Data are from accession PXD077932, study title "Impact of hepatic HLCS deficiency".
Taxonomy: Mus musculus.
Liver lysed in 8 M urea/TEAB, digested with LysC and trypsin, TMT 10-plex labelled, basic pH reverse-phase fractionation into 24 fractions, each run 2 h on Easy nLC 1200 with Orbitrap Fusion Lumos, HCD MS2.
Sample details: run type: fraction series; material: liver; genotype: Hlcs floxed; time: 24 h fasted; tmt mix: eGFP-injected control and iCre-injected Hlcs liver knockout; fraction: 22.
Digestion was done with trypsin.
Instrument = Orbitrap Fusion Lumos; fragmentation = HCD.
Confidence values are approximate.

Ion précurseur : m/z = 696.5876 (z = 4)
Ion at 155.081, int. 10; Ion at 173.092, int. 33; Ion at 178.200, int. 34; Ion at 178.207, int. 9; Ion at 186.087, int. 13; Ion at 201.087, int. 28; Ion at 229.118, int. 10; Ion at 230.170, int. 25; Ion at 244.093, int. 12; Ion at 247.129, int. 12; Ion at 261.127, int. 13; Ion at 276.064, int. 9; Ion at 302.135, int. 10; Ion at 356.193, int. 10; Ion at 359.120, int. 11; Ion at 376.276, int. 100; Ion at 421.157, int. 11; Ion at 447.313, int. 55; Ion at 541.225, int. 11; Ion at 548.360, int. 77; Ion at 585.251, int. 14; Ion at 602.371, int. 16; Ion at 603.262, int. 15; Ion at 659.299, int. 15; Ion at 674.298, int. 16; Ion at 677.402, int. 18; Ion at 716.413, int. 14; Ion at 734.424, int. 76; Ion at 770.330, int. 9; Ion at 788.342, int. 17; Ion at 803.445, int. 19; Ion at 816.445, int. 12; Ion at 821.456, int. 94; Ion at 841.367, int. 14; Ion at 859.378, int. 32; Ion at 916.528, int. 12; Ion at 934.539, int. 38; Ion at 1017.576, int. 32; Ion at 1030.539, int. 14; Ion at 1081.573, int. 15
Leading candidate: AETSDVANAVLDGADC[+57.0215]IM[+15.9949]LSGETAK[+229.1629] (99%)
PTMs: carbamidomethylation on C16, oxidation on M18 and a TMT 6/10/11-plex tag on K25
Elemental formula: C111[13C]4H192N29[15N]O45S2
Calculated monoisotopic mass: 2782.3204 Da
Bond coverage: 14 of 24
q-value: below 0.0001
Protein's organism: Mus musculus
Stretches of unproven order: A1-E2, S4-V6, V10-I17
Matched peaks: 376.276 = y1; 447.313 = y2; 548.360 = y3; 677.402 = y4; 734.424 = y5; 821.456 = y6; 934.539 = y7; 1081.573 = y8; 201.087 = b2; 302.135 = b3; 603.262 = b6; 674.298 = b7; 788.342 = b8; 859.378 = b9; 716.413 = y5-18; 803.445 = y6-18; 916.528 = y7-18; 1017.576 = y8-64; 585.251 = b6-18; 770.330 = b8-18; 841.367 = b9-18; 173.092 = a2; 186.087 = internal AN; 229.118 = internal LD; 244.093 = internal DGA; 261.127 = internal IM[+15.9949]; 276.064 = internal DC[+57.0215]; 356.193 = internal VANA; 359.120 = internal DGAD; 421.157 = internal C[+57.0215]IM[+15.9949]; 230.170 = tag ion